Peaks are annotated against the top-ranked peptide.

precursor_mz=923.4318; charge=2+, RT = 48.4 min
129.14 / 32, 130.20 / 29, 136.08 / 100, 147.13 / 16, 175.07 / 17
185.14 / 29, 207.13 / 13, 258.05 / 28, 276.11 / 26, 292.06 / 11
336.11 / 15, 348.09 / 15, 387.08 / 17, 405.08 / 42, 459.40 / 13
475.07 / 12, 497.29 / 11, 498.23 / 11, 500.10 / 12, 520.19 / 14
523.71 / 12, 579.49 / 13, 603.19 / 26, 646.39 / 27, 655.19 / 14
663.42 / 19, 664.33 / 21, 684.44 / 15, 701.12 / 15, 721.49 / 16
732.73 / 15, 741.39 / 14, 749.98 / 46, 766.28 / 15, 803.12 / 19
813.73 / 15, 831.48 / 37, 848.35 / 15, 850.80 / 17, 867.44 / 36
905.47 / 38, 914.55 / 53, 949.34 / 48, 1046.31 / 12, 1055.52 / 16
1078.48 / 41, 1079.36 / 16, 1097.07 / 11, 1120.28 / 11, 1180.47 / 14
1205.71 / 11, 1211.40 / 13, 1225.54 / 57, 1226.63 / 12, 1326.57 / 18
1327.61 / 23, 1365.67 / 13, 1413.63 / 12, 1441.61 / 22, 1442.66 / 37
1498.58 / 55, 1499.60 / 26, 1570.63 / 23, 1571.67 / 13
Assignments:
y1-H2O+ 129.14
Imm-Y 136.08
y1+ 147.13
b2+ 185.14
y2-H2O+ 258.05
y2+ 276.11
b3+ 348.09
b4-H2O+ or y3-H2O+ 387.08
y3+ or b4+ 405.08
b5+ 520.19
b6-H2O+ 603.19
y12++ or b13++ 721.49
y13++ 749.98
y14++ 831.48
p-H2O++ 914.55
y8+ 949.34
y9+ 1078.48
y9+ M+1 1079.36
y10+ 1225.54
y10+ M+1 1226.63
y11+ 1326.57
a13+ 1413.63
y12+ or b13+ 1441.61
y13+ 1498.58
y13+ M+1 1499.60
b14+ 1570.63
b14+ M+1 1571.67
First choice: [Acetyl]-AAYGDTFESTRSIEEK
Probability: 99%
PTMs: acetylation on the N-terminus | Elemental formula: C79H120N20O31 | Theoretical neutral mass: 1844.8428 Da | Intensity explained: 57% | Protein: CWF19-like protein 2 (cwf19l2.L, A0A8J1M5S8) | Position in protein: 2-17 | Order not shown by the fragments: A1-A2, G4-D5, S9-E14

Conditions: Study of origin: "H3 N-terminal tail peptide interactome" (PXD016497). Material from Xenopus laevis was analysed. The sample: material: egg extract; extract: biotinylated H3.3 N-terminal tail peptide pull-down, streptavidin beads. The proteins underwent trypsin digestion. The measurements used Orbitrap Fusion as the mass spectrometer and HCD for fragmentation. Expect fragment mass errors of up to 0.5 m/z.